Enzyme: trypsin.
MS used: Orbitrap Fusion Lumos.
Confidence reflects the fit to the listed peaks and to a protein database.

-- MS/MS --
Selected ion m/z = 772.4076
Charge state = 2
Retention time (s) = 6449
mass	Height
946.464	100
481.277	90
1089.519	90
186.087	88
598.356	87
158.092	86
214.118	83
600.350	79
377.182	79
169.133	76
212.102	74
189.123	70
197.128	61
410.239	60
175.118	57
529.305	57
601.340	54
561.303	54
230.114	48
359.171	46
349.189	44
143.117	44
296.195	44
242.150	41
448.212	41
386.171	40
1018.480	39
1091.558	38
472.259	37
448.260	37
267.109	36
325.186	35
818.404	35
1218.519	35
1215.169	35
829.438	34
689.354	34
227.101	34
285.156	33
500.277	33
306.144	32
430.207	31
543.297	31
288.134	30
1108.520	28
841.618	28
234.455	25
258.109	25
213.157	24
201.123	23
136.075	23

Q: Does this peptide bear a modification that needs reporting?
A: No, none to report.

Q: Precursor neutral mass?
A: 1542.801 Da, from (m/z − 1.00728) × 2.

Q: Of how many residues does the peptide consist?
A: It has 15 residues.

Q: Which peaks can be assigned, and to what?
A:
* 189.123 = y2
* 598.356 = y6
* 230.114 = b3
* 377.182 = b4
* 561.303 = b6
* 818.404 = b8
* 946.464 = b9
* 285.156 = y3-H2O
* 212.102 = b3-H2O
* 359.171 = b4-H2O
* 430.207 = b5-H2O
* 543.297 = b6-H2O
* 349.189 = a4
* 288.134 = int. SAF-H2O
* 296.195 = int. PVV
* 306.144 = int. SAF
* 325.186 = int. QPV
* 410.239 = int. PVVN
* 481.277 = int. PVVNA

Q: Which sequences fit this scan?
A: ASAFALQEQPVVNAV [almost certain, 99%]

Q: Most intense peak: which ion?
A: Assignment for m/z 946.464: b9, i.e. the first 9 residues (ASAFALQEQ), charge 1+.

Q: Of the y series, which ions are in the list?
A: y2 and y6.

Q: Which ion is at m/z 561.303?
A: m/z 561.303 corresponds to b6, i.e. the first 6 residues (ASAFAL), charge 1+.

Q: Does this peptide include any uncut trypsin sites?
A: Count: 0.